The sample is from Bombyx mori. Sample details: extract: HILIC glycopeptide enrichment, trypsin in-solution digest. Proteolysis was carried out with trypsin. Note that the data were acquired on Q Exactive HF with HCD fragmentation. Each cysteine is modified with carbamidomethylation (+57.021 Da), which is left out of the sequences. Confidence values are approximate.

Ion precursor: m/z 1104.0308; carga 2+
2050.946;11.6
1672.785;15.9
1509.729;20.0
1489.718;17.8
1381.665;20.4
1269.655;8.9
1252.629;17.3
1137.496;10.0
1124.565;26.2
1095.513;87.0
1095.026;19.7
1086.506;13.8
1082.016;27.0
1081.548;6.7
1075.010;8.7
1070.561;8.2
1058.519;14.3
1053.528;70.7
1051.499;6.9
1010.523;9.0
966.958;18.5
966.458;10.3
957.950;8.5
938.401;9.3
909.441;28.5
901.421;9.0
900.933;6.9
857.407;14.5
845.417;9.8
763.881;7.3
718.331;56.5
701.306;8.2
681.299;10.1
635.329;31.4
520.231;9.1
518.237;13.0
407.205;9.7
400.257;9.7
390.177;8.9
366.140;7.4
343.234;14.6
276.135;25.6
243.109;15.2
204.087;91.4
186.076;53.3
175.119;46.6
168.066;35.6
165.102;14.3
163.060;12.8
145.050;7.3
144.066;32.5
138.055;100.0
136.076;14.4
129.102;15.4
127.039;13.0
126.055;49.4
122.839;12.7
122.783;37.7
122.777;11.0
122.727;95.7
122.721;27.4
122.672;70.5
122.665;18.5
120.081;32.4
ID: FQNQYQEQAPVRPTGQCR - 99%
Elemental formula: C93H143N31O30S
Cleavages seen: 9 of 17
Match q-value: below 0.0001
Protein match: Chitin-binding type-2 domain-containing protein (A0A8R2R3Z3)
Species: Bombyx mori
Peak identities: 120.08 imm(F), 136.08 imm(Y), 175.12 y1, 243.11 internal QN, 276.14 b2, 390.18 b3, 518.24 b4, 520.23 y4, 635.33 y11(2+), 681.30 b5, 701.31 y6-NH3, 718.33 y6, 763.88 y13(2+), 845.42 y14(2+), 857.41 y7-NH3, 900.93 y15-NH3(2+), 909.44 y15(2+), 938.40 b7, 957.95 y16-NH3(2+), 966.46 y16(2+), 966.96 y16(2+) isotope, 1053.53 y9-NH3, 1070.56 y9, 1095.03 precursor-H2O(2+), 1095.51 precursor-NH3(2+), 1124.57 y10-NH3, 1137.50 b9, 1252.63 y11-NH3, 1269.66 y11, 1381.67 y12-NH3, 1489.72 b12, 1509.73 y13-NH3, 1672.79 y14-NH3